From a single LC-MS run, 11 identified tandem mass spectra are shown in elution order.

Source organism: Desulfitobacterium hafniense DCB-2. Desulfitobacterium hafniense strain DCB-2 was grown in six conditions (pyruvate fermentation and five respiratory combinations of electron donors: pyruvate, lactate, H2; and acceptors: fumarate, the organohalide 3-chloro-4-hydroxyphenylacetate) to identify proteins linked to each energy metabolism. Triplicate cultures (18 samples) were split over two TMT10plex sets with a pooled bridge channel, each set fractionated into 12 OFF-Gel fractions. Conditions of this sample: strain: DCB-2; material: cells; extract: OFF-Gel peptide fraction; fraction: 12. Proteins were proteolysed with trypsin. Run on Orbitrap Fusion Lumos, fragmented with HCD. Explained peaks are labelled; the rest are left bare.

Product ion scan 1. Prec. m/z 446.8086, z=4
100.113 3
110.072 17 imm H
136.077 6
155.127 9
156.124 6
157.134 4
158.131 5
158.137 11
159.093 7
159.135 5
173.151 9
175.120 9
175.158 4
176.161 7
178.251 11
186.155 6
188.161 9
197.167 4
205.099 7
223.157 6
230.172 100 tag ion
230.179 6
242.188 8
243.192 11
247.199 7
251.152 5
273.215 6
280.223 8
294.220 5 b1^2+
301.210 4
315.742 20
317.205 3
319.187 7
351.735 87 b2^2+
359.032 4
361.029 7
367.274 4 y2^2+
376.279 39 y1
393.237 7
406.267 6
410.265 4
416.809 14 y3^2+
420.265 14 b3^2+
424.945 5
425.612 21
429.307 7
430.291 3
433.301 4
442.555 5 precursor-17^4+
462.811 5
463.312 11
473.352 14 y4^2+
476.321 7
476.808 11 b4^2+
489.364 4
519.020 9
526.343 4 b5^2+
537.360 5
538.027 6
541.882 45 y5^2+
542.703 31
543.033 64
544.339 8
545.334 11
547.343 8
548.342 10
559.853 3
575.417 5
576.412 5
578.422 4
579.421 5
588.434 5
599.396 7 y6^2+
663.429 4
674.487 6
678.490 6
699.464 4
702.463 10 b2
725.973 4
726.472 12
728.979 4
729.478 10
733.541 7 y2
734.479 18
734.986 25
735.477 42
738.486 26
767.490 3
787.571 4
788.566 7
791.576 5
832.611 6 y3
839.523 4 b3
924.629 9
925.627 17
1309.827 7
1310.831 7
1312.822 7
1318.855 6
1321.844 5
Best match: [+229.1629]-K[+229.1629]DHLVK[+229.1629]K[+229.1629] (prob. 99%)
Chemical formula: C71[13C]16H150N16[15N]4O18 | Error: +11.1 ppm | Protein: Pyruvate:ferredoxin oxidoreductase (Dhaf_0054, B8FY18) | Location: 953-959

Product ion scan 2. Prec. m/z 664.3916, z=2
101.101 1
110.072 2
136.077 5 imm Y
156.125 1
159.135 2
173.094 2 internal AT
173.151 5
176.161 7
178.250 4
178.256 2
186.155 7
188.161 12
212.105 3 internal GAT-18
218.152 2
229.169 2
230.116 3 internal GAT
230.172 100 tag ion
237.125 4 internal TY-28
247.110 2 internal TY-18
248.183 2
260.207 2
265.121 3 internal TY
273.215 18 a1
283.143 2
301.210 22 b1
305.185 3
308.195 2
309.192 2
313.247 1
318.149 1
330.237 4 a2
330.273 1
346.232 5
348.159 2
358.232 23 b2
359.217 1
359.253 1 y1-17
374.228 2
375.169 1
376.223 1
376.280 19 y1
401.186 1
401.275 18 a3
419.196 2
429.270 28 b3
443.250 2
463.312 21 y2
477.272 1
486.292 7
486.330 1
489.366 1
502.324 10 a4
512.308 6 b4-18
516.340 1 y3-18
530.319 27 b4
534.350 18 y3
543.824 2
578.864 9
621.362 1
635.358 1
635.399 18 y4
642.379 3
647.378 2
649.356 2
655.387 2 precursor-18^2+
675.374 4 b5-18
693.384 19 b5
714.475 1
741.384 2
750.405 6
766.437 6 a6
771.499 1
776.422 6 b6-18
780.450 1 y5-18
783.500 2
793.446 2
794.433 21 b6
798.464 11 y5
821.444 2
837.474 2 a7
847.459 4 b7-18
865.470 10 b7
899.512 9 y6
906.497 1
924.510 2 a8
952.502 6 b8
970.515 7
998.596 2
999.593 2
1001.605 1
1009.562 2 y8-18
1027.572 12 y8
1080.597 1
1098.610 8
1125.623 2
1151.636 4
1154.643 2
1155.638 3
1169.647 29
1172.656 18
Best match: [+229.1629]-AGATYTASK[+229.1629] (prob. 99%)
Chemical formula: C53[13C]8H100N12[15N]2O18 | Error: +10.3 ppm | Protein: Short-chain dehydrogenase/reductase SDR (Dhaf_2647, B8FW61) | Location: 151-159

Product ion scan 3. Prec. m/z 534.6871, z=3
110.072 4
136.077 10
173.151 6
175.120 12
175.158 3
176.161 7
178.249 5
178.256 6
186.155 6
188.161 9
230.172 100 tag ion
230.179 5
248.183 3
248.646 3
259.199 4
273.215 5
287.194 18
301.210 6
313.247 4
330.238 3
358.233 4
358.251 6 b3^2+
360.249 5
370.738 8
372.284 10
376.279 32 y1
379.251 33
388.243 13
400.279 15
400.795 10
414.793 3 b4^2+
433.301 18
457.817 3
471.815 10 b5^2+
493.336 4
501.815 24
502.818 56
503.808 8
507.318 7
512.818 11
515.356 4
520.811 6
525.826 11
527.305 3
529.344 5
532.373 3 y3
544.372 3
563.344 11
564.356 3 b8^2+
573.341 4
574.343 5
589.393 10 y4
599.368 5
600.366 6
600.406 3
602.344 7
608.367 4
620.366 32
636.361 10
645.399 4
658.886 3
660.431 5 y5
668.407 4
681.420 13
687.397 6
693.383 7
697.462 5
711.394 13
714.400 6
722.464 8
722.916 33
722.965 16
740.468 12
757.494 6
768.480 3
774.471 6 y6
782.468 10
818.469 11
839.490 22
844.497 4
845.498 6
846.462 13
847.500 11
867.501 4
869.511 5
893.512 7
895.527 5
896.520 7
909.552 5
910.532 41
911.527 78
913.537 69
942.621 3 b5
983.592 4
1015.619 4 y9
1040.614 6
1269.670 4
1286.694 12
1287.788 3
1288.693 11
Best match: [+229.1629]-K[+229.1629]AGINAGGVK[+229.1629] (prob. 90%)
Chemical formula: C63[13C]12H131N16[15N]3O18 | Error: +10.1 ppm | Protein: 4-hydroxy-tetrahydrodipicolinate synthase (dapA, B8FQY8) | Location: 259-268

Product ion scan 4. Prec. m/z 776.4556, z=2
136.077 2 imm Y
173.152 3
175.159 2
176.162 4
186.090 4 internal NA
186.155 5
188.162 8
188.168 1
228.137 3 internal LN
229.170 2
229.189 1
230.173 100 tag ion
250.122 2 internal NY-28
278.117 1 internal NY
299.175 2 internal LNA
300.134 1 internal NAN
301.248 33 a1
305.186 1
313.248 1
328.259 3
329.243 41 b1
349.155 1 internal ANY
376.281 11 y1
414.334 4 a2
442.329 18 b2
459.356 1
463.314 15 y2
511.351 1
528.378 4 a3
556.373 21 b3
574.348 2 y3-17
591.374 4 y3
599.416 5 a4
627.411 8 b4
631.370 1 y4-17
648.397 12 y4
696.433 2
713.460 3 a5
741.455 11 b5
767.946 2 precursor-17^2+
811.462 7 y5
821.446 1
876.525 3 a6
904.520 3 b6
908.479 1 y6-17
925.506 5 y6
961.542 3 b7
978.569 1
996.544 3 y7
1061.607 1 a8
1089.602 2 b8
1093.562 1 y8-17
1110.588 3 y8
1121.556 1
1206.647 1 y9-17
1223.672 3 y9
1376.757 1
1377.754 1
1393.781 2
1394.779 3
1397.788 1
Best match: [+229.1629]-VLNANYGQSK[+229.1629] (prob. 99%)
Chemical formula: C63[13C]8H116N16[15N]2O20 | Error: +9.3 ppm | Protein: Catalase-peroxidase (katG, Q24YU1) | Location: 622-631

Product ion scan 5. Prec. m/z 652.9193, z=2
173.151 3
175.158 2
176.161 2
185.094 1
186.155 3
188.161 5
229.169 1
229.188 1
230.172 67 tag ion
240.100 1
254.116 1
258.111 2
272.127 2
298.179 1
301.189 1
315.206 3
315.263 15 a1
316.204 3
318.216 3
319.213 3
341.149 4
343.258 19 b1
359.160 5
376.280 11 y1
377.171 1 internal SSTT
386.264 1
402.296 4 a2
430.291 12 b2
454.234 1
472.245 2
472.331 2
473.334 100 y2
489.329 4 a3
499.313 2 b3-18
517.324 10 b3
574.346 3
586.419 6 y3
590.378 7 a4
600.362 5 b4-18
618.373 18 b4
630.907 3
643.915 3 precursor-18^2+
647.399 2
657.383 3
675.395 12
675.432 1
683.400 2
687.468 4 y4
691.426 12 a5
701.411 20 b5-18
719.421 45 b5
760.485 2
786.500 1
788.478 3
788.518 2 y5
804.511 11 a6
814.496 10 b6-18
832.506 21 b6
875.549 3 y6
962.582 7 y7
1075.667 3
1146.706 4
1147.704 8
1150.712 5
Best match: [+229.1629]-LSSTTIPK[+229.1629] (prob. 99%)
Chemical formula: C53[13C]8H107N11[15N]2O17 | Error: +9.5 ppm | Protein: Flagellar hook-associated protein 2 (Dhaf_4166, B8FTT2) | Location: 67-74

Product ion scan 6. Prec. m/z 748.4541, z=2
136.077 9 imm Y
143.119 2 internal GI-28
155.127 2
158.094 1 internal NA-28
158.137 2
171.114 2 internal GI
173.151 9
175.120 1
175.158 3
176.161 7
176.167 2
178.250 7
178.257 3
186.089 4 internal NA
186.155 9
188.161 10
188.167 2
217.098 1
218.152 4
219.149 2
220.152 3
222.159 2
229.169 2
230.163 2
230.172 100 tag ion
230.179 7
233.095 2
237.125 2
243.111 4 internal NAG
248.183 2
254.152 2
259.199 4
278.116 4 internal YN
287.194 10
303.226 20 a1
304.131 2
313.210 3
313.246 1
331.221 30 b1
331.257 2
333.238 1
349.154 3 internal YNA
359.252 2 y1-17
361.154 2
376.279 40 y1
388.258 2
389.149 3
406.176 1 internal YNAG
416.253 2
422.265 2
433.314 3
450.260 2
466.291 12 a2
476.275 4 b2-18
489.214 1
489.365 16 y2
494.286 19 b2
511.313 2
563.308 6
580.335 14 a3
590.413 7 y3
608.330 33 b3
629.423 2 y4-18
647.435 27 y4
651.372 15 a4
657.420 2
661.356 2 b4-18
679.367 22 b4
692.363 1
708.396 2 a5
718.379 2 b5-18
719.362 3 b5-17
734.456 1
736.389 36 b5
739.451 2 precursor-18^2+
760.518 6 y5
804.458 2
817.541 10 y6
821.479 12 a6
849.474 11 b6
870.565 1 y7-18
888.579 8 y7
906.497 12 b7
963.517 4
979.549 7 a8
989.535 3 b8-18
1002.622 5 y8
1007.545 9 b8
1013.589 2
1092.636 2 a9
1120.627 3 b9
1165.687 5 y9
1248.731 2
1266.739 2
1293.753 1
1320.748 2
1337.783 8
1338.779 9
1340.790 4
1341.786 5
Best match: [+229.1629]-TYNAGIGTIK[+229.1629] (prob. 99%)
Chemical formula: C62[13C]8H116N14[15N]2O19 | Error: +8.3 ppm | Protein: Transcriptional regulator, XRE family (Dhaf_0506, B8FU24) | Location: 44-53

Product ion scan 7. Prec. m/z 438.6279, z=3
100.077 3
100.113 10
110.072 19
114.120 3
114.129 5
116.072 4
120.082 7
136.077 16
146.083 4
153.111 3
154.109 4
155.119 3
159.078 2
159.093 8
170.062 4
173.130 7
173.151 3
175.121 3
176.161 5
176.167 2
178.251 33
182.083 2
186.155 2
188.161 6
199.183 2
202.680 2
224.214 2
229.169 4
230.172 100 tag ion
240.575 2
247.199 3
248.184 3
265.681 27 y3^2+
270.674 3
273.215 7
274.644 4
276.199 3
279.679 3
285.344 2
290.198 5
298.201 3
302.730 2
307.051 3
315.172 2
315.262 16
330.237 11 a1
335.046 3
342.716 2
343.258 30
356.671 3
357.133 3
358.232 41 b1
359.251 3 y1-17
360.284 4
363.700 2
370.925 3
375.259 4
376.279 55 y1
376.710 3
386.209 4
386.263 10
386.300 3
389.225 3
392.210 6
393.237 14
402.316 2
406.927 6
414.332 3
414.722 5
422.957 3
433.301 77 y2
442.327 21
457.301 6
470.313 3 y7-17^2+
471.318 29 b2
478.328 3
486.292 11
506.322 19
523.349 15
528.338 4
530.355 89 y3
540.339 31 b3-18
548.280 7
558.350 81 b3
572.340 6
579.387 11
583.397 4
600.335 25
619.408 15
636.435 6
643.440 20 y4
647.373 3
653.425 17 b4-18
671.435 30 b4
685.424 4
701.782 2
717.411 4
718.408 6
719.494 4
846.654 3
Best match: [+229.1629]-QLSLIPGK[+229.1629] (prob. 99%)
Chemical formula: C55[13C]8H110N12[15N]2O15 | Error: +10.2 ppm | Protein: Glycoside hydrolase family 18 (Dhaf_4489, B8FWJ2) | Location: 361-368

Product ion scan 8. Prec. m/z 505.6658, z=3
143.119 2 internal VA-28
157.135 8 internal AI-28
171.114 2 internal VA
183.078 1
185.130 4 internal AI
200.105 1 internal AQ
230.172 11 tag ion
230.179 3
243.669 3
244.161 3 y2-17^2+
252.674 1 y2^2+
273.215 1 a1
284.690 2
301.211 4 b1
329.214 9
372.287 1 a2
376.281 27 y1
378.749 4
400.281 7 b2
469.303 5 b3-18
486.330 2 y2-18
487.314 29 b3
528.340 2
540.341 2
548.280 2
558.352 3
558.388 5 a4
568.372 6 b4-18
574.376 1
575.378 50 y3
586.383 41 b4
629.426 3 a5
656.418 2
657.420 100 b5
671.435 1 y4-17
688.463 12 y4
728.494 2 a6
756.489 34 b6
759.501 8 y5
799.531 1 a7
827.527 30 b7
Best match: [+229.1629]-AVSVAVAIAQK[+229.1629] (prob. 99%)
Chemical formula: C63[13C]8H125N15[15N]2O18 | Error: +10.4 ppm | Protein: Carbon monoxide dehydrogenase (Dhaf_3792, B8FRP8) | Location: 533-543

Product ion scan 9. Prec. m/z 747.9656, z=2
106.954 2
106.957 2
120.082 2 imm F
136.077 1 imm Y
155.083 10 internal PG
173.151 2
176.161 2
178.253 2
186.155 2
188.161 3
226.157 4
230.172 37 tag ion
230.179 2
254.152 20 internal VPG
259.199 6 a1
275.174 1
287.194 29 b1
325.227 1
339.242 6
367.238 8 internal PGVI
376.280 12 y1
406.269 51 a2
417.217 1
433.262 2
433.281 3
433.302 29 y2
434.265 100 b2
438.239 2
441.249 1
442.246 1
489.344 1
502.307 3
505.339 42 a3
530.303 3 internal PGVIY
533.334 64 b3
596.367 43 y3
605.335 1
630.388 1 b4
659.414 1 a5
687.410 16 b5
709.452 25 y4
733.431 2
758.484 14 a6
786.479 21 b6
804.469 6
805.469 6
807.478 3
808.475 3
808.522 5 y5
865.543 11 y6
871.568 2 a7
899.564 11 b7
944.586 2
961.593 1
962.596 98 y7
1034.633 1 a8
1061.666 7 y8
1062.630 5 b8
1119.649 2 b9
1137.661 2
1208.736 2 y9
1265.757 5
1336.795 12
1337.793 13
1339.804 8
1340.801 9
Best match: [+229.1629]-GFVPGVIYGK[+229.1629] (prob. 99%)
Chemical formula: C67[13C]8H117N13[15N]2O16 | Error: +10.3 ppm | Protein: Large ribosomal subunit protein bL25 (rplY, B8FW28) | Location: 22-31

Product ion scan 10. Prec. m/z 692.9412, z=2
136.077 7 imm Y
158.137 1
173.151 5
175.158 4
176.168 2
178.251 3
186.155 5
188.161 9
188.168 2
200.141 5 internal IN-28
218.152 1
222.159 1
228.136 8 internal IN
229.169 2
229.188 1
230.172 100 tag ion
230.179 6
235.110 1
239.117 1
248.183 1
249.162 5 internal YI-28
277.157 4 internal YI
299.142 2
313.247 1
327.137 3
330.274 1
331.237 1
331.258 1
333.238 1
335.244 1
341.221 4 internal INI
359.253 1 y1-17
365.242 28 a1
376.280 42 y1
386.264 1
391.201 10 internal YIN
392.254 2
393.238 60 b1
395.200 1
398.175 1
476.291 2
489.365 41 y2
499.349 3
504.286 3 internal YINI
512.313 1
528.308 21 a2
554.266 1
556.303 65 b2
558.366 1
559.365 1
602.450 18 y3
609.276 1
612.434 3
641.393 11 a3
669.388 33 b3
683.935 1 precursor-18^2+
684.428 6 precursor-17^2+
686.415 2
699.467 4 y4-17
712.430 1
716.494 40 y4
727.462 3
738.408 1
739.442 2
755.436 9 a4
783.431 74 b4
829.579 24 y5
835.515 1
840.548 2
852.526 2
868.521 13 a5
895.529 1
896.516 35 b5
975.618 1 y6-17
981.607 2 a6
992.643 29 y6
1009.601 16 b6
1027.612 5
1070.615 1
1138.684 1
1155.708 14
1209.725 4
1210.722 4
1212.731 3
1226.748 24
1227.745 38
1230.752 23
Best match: [+229.1629]-YYINILK[+229.1629] (prob. 99%)
Chemical formula: C62[13C]8H111N11[15N]2O15 | Error: +10.6 ppm | Protein: Glycosyl transferase family 2 (Dhaf_4180, B8FTU6) | Location: 116-122

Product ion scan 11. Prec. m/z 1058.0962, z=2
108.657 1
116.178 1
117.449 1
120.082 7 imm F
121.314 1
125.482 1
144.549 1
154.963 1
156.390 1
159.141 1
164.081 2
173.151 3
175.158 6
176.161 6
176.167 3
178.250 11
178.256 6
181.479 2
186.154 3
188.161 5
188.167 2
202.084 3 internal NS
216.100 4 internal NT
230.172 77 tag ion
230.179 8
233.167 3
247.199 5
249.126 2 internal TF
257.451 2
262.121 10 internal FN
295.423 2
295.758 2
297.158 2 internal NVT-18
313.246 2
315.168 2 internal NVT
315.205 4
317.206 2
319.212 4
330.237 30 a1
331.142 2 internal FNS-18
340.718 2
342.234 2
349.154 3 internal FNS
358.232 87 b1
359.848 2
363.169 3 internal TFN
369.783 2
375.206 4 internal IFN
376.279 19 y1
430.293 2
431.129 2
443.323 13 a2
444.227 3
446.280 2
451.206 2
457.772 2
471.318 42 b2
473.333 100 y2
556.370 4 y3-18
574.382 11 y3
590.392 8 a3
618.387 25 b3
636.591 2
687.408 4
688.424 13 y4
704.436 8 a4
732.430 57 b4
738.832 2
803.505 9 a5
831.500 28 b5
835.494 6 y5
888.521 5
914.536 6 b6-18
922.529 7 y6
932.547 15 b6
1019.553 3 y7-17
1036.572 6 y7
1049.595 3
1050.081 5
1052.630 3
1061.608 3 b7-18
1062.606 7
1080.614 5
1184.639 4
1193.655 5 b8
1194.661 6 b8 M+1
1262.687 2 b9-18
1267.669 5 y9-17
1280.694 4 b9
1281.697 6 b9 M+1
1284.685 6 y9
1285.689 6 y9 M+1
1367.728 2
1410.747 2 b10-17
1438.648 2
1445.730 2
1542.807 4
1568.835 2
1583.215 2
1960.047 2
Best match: [+229.1629]-QIFNVTFNSFNTPK[+229.1629] (prob. 99%)
Chemical formula: C93[13C]8H153N21[15N]2O26 | Error: +10.0 ppm | Protein: Uncharacterized protein (Dhaf_3064, B8G026) | Location: 27-40